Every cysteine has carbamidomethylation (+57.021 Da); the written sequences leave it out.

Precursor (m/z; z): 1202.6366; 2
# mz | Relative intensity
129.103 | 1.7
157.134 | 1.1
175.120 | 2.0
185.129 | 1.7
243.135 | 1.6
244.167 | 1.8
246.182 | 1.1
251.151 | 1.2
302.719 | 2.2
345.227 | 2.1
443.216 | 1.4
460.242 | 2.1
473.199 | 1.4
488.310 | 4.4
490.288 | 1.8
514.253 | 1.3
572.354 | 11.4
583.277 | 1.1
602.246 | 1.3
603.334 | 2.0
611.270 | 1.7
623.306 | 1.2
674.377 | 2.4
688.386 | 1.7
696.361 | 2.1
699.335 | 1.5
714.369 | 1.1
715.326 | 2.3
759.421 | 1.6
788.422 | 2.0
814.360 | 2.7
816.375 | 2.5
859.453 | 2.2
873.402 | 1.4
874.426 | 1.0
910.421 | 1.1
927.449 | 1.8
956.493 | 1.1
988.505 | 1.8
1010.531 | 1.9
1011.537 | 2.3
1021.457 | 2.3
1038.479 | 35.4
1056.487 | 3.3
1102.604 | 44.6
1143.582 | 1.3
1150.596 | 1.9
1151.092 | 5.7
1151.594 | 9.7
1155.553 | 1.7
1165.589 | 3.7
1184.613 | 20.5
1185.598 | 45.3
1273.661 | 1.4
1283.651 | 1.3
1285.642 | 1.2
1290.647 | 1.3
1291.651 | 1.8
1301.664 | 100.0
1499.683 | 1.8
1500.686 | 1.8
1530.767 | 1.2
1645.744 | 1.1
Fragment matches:
246.182,y2 +VK
488.310,y4 +LE
603.334,y5 +D
674.377,y6 +A
788.422,y7 +N
859.453,y8 +A
988.505,y9 +E
1301.664,y12 +ALE
1283.651,y12-H2O
129.103,a1
443.216,int(ALEE)
Match: [Carbamyl]-LASYLEKVRALEEANADLEVK (90%)
Formula: C105H174N28O36 | Theoretical neutral mass: 2403.2646 Da | Intensity explained: 33% | Protein: Keratin, type I cytoskeletal 13 (KRT13, P13646) | Position in protein: 115-135 | Observed mass: 2403.259 Da | Stretches of unproven order: L1-R9, A10-E12, L18-E19, V20-K21

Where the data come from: Derived from Homo sapiens. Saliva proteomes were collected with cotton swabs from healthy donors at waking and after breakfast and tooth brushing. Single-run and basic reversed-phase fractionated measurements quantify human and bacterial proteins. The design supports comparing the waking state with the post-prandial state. Conditions of this sample: material: saliva; clinical group: healthy; fraction: 8. Proteins were digested with trypsin. Dissociation method: HCD.